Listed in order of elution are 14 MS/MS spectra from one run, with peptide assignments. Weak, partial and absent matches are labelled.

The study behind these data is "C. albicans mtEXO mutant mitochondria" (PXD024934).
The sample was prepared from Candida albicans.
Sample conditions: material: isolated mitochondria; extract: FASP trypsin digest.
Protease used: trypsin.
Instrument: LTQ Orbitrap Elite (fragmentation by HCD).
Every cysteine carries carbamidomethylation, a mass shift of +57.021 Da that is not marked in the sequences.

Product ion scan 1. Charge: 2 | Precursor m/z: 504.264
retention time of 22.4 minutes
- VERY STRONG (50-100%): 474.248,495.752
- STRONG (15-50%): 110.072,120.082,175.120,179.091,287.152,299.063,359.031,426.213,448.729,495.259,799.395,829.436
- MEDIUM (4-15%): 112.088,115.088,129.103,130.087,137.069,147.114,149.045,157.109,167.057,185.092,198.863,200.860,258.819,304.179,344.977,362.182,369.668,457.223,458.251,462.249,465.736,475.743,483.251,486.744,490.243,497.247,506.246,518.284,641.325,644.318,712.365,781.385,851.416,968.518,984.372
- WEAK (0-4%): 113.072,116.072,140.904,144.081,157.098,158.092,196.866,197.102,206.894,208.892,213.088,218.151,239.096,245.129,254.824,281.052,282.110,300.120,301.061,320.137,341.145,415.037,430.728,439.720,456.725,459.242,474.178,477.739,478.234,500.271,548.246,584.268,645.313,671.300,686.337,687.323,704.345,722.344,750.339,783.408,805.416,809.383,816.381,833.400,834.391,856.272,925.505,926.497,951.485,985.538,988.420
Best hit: not identified

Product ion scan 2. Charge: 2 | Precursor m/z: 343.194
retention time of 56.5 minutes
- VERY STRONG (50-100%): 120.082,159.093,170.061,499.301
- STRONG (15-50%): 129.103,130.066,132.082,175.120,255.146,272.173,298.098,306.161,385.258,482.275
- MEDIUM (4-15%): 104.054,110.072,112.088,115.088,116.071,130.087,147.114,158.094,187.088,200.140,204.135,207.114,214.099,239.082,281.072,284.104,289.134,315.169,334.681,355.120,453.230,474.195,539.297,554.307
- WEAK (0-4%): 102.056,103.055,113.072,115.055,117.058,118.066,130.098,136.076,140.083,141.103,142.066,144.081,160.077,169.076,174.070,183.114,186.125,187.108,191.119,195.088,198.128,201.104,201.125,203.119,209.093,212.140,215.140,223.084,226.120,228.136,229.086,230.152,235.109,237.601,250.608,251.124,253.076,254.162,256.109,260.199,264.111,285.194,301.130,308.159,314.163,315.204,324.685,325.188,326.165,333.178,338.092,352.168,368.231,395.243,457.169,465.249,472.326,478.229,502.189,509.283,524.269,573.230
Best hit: no confident match

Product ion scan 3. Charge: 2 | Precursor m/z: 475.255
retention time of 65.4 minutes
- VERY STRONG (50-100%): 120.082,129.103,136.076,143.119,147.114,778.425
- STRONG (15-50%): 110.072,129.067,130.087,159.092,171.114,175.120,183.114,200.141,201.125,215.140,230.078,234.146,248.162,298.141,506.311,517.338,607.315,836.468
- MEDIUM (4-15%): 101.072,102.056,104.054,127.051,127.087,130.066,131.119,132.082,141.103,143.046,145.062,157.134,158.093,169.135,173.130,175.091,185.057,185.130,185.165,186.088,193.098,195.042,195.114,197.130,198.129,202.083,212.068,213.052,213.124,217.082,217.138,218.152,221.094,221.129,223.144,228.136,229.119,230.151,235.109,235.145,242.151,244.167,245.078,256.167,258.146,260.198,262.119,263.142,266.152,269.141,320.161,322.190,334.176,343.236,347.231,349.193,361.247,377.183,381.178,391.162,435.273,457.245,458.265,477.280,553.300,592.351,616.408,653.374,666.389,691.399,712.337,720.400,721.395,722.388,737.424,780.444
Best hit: LDEFNLAK
ID confidence: 80%
Lower-ranked matches: nothing close
Peak assignments:
  147.114 y1+
  218.152 y2+
  223.144 y4++
  592.351 y5+
  721.395 y6+
  229.119 b2+
  129.103 y1-H2O+
  130.087 y1-NH3+
  200.141 y2-H2O+
  201.125 a2+
  102.056 immonium E
  120.082 immonium F
Probable second peptide in the scan: GISGQALFR [z=2] - b2+ 171.114, y1+ 175.120, b3+ 258.146, y2+ 322.190, y3+ 435.273, y4+ 506.311, y7+ 778.425

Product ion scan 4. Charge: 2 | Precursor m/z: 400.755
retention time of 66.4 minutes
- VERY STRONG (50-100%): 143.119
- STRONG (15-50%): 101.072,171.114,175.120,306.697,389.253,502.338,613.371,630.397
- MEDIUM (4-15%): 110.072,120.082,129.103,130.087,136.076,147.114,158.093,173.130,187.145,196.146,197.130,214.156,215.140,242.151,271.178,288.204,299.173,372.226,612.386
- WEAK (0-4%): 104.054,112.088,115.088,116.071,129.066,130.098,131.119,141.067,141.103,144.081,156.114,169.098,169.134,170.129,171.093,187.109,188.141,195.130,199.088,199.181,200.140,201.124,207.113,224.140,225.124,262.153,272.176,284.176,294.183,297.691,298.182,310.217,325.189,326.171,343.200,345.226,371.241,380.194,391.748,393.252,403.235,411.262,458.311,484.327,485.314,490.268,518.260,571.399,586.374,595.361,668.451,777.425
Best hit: GLQLTIR
ID confidence: 80%
Lower-ranked matches: nothing close
Peak assignments:
  175.120 y1+
  288.204 y2+
  389.253 y3+
  502.338 y4+
  630.397 y5+
  171.114 b2+
  299.173 b3+
  158.093 y1-NH3+
  371.241 y3-H2O+
  372.226 y3-NH3+
  484.327 y4-H2O+
  485.314 y4-NH3+
  612.386 y5-H2O+
  613.371 y5-NH3+
  306.697 y5-H2O++
  143.119 a2+
  271.178 a3+
  391.748 p-H2O++
  187.145 int(LT-CO)
  197.130 int(LT-H2O)
  214.156 int(LQ-CO)
  215.140 int(LT)
  242.151 int(LQ)
  325.189 int(QLT-H2O)
  343.200 int(QLT)
  101.072 immonium Q
  112.088 immonium R-NH3

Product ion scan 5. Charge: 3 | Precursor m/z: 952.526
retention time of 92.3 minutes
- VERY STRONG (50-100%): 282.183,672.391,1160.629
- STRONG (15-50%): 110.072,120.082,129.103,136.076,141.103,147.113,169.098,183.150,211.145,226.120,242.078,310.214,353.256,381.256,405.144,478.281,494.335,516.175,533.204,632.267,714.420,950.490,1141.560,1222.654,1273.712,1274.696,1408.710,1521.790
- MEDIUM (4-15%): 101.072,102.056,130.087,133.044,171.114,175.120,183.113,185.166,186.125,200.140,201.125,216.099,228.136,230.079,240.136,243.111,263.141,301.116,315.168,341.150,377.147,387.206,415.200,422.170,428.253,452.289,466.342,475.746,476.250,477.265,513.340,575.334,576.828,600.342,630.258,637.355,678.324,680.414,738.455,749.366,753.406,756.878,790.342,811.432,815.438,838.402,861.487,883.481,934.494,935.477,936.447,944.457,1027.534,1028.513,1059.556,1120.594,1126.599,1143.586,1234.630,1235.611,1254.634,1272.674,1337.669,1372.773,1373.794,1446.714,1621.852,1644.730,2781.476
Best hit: GIKTIPQPPGYIVGTVNDAYVPPPPHK
ID confidence: 90%
Lower-ranked matches: nothing close
Mods: none | Protein: Succinate dehydrogenase [ubiquinone] cytochrome b small subunit (CAALFM_C103940WA, A0A1D8PD61)
Peak assignments:
  147.113 y1+
  478.281 y4+
  575.334 y5+
  672.391 y6+
  1120.594 y10+
  1234.630 y11+
  1059.556 y20++
  171.114 b2+
  513.340 b5+
  738.455 b7+
  576.828 b11++
  129.103 y1-H2O+
  130.087 y1-NH3+
  282.183 b3-NH3+
  141.103 b3-H2O++
  301.116 int(NDA)
  315.168 int(TVN)
  415.200 int(PPGY)
  101.072 immonium Q
  110.072 immonium H
  136.076 immonium Y

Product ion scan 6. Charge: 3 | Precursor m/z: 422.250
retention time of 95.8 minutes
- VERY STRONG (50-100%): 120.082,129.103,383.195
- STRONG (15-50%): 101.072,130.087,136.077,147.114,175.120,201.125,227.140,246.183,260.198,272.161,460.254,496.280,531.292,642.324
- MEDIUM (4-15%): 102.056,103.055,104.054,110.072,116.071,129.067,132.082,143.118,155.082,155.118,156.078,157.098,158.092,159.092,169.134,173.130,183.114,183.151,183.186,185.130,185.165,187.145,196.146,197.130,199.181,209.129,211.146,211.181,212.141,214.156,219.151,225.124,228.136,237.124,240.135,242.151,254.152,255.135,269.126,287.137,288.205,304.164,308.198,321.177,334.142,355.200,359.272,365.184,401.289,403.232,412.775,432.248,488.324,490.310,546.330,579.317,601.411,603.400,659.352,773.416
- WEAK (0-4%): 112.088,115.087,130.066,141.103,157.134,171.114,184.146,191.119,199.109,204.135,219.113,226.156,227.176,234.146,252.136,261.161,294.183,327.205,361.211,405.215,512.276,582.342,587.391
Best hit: no confident match

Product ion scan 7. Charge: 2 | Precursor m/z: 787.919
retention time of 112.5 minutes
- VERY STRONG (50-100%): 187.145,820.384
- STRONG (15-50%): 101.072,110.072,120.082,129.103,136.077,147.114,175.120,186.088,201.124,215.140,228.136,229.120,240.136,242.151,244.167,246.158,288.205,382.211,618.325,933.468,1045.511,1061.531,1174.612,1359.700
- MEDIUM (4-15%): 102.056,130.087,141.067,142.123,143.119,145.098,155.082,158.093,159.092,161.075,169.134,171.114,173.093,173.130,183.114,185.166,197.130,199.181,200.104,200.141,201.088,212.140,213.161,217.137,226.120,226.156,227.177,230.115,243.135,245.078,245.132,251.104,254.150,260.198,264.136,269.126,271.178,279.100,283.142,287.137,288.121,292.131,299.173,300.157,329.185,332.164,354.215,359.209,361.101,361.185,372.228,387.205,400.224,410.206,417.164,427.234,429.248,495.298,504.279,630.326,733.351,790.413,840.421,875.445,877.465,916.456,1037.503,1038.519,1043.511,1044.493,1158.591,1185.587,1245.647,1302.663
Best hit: unknown
Seems to contain ions of: TIGGALQISDNSELR [z=2] - y1+ 175.120, b2+ 215.140, y2+ 288.205, b4+ 329.185, y4+ 504.279, y6+ 733.351, y7+ 820.384, y8+ 933.468, y10+ 1174.612, y11+ 1245.647, y12+ 1302.663

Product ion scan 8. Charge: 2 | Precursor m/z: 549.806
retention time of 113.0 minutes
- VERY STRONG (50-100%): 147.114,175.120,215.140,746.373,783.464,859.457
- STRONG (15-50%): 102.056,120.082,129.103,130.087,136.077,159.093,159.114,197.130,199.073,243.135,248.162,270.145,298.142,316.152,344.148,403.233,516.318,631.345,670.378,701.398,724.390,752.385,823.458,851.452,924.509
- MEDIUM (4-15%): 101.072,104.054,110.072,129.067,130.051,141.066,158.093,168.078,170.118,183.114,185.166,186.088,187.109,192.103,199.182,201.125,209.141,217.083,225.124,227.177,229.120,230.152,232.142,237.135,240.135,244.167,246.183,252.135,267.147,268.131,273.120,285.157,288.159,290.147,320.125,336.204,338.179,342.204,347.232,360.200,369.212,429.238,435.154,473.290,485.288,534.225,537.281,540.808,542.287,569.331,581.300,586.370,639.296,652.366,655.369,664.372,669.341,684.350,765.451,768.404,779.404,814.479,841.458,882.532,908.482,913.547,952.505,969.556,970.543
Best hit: no peptide assigned

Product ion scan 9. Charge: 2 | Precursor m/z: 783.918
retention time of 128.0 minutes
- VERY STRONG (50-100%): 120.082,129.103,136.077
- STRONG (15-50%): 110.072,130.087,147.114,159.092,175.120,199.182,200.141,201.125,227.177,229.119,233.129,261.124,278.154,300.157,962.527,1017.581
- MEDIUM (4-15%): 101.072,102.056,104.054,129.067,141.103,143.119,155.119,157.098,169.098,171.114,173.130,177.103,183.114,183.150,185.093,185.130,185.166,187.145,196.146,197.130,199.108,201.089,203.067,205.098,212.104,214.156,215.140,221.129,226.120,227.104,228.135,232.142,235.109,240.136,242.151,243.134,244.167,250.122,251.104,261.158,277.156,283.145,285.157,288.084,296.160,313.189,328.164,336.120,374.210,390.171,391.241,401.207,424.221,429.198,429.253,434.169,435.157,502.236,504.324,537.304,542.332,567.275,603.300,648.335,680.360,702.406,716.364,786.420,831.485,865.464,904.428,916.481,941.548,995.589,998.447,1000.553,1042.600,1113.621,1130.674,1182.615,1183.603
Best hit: none found

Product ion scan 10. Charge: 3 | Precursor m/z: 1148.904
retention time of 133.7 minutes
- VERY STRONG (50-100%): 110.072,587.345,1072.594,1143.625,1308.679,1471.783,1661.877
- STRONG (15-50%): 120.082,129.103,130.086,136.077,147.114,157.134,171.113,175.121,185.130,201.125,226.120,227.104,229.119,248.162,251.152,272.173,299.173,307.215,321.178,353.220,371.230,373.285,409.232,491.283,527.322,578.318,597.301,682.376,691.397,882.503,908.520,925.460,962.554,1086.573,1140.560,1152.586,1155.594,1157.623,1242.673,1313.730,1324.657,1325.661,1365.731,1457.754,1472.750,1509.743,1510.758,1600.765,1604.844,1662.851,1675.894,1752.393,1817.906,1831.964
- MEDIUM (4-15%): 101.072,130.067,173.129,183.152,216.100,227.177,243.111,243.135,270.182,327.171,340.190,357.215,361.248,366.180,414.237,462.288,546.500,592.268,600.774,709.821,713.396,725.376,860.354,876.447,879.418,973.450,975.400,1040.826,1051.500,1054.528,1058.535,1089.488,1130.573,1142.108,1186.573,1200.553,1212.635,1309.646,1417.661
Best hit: no peptide assigned

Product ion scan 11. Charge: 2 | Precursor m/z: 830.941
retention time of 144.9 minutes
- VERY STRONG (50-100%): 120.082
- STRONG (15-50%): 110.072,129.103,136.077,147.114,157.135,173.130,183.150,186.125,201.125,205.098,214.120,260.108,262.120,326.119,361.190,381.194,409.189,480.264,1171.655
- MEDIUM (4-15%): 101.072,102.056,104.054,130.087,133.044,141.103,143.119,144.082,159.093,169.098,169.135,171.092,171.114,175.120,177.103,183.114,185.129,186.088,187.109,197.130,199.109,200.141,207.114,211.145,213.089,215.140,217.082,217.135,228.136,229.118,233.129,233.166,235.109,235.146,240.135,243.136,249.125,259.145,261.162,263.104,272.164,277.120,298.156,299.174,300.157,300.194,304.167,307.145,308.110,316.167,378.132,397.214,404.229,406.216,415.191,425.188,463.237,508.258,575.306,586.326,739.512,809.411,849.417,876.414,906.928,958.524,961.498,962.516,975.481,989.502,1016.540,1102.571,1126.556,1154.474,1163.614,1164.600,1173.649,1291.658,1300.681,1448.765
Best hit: NVFEPLFEVSLNPR
ID confidence: 55%
Lower-ranked matches: nothing close
Peak assignments:
  175.120 y1+
  586.326 y5+
  1171.655 y10+
  1300.681 y11+
  214.120 b2+
  361.190 b3+
  186.125 a2+
  102.056 immonium E
  120.082 immonium F

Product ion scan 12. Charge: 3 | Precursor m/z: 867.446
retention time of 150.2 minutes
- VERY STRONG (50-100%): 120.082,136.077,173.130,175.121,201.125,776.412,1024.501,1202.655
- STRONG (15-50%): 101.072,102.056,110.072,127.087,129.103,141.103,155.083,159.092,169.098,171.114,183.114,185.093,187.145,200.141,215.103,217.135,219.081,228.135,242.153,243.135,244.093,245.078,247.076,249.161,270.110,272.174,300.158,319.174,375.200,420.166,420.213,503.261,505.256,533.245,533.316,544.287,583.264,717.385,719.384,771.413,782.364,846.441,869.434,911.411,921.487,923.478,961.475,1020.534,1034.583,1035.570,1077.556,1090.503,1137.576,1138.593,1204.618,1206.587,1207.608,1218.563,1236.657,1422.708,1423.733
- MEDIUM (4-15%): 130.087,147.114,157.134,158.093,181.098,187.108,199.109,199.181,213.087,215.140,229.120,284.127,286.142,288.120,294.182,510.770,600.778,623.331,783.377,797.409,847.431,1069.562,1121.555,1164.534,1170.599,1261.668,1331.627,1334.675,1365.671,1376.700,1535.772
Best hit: unknown
Seems to contain ions of: LYNENMFDELLQEDETIQAER [z=3] - y1+ 175.121, y3+ 375.200, y4+ 503.261, y6+ 717.385, y9+ 1090.503, y10+ 1218.563

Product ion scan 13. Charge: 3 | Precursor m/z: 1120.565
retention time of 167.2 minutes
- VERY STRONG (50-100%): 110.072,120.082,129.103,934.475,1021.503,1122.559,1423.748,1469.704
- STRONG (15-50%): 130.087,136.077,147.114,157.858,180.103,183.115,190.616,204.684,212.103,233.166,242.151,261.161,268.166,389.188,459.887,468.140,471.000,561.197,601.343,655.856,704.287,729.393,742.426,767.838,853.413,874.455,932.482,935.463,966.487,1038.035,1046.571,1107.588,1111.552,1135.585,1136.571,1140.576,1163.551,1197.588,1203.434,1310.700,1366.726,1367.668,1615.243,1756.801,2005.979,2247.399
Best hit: no peptide assigned

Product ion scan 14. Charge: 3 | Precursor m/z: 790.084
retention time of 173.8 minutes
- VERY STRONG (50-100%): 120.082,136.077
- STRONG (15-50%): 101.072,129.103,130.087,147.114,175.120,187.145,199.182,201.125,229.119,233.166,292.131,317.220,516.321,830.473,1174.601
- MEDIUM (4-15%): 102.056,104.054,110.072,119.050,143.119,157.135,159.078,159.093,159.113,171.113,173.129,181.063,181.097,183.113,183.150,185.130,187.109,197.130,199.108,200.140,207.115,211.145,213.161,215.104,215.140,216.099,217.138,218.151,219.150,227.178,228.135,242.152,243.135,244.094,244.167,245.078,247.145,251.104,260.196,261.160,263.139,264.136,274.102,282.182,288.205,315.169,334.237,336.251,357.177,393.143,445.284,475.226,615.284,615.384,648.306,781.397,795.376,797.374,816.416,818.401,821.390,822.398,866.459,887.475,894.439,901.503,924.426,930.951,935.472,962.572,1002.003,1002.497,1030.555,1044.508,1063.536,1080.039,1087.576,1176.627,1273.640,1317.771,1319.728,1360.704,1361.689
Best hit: no confident match
Seems to contain ions of: YQDAGLFVISVSGEASQVAQGIK [z=3] - y1+ 147.114, y2+ 260.196, b2+ 292.131, y3+ 317.220, y6+ 615.384, y8+ 830.473, b8+ 894.439, y10+ 1030.555, y11+ 1087.576, y12+ 1174.601, y14+ 1360.704